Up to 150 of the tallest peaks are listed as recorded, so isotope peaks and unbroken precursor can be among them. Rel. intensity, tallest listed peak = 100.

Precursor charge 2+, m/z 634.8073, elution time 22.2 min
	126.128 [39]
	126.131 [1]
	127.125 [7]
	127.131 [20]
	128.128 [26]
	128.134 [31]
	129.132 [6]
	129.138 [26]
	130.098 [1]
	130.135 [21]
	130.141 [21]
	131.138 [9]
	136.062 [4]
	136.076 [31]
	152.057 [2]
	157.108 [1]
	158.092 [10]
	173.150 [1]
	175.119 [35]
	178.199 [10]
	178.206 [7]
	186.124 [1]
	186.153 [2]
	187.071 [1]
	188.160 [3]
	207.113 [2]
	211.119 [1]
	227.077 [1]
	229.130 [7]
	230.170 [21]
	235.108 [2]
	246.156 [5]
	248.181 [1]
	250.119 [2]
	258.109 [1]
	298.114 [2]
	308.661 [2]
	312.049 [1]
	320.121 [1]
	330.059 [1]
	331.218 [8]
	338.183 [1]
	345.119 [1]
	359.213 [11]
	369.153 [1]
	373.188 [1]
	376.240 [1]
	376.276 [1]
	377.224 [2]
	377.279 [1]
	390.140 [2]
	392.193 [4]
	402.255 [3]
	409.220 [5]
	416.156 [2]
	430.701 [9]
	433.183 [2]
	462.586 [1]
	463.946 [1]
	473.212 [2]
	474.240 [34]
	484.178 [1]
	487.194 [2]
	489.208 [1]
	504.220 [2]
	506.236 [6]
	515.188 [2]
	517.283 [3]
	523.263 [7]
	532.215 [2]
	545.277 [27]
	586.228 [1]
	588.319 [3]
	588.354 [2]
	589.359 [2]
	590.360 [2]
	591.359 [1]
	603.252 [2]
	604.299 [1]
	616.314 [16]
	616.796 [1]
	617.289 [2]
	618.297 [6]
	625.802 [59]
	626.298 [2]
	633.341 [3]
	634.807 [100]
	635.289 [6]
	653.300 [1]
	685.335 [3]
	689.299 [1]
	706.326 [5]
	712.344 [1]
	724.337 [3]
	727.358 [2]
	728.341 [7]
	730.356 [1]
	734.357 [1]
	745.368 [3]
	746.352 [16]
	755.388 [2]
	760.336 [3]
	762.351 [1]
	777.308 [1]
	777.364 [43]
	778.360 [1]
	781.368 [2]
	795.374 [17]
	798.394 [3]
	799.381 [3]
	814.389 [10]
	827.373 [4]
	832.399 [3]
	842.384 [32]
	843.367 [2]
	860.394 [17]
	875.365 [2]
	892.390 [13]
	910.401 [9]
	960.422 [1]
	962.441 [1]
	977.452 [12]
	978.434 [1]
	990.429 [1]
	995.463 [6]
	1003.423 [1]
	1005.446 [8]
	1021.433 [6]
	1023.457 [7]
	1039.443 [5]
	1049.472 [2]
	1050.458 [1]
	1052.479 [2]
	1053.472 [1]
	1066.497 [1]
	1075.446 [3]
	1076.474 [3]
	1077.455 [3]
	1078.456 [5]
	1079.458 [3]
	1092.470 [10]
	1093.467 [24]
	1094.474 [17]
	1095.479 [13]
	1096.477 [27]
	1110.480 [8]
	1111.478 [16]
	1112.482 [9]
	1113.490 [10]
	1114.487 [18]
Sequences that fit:
* [TMT6plex]-EDAAEDYAR [highly likely]
Modified residues: a TMT 6/10/11-plex tag on the N-terminus
Chemical formula: C50[13C]4H82N13[15N]O21
Calculated monoisotopic mass: 1267.5883 Da
Intensity explained: 67%
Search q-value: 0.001
From protein: 6-phosphogluconolactonase (Pgls, Q9CQ60)
Protein positions: 120-128
Neutral mass: 1267.600 Da
Specificity: one end was not made by the enzyme
Fragment matches:
m/z 126.128: reporter
m/z 126.131: reporter
m/z 127.125: reporter
m/z 127.131: reporter
m/z 128.128: reporter
m/z 128.134: reporter
m/z 129.132: reporter
m/z 129.138: reporter
m/z 130.135: reporter
m/z 130.141: reporter
m/z 131.138: reporter
m/z 136.076: imm(Y)
m/z 157.108: y1-18
m/z 158.092: y1-17
m/z 175.119: y1
m/z 187.071: internal DA
m/z 207.113: internal YA-28
m/z 229.130: y2-17
m/z 230.170: whole tag
m/z 235.108: internal YA
m/z 246.156: y2
m/z 258.109: internal DAA
m/z 331.218: a1
m/z 359.213: b1
m/z 392.193: y3-17
m/z 409.220: y3
m/z 474.240: b2
m/z 506.236: y4-18
m/z 517.283: a3
m/z 545.277: b3
m/z 588.319: a4
m/z 616.314: b4
m/z 625.802: precursor-18^2
m/z 626.298: precursor-18^2 isotope
m/z 634.807: precursor^2
m/z 653.300: y5
m/z 706.326: y6-18
m/z 724.337: y6
m/z 727.358: b5-18
m/z 745.368: b5
m/z 777.364: y7-18
m/z 778.360: y7-18 isotope
m/z 795.374: y7
m/z 832.399: a6
m/z 842.384: b6-18
m/z 860.394: b6
m/z 892.390: y8-18
m/z 910.401: y8
m/z 995.463: a7
m/z 1005.446: b7-18
m/z 1023.457: b7
m/z 1076.474: b8-18

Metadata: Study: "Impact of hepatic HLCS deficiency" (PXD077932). Origin (species): Mus musculus. Sample details: run type: fraction series; material: liver; genotype: Hlcs floxed; time: 24 h fasted; tmt mix: eGFP-injected control and iCre-injected Hlcs liver knockout; fraction: 18. Proteins were subjected to digestion with trypsin. Recorded with HCD fragmentation (instrument: Orbitrap Fusion Lumos).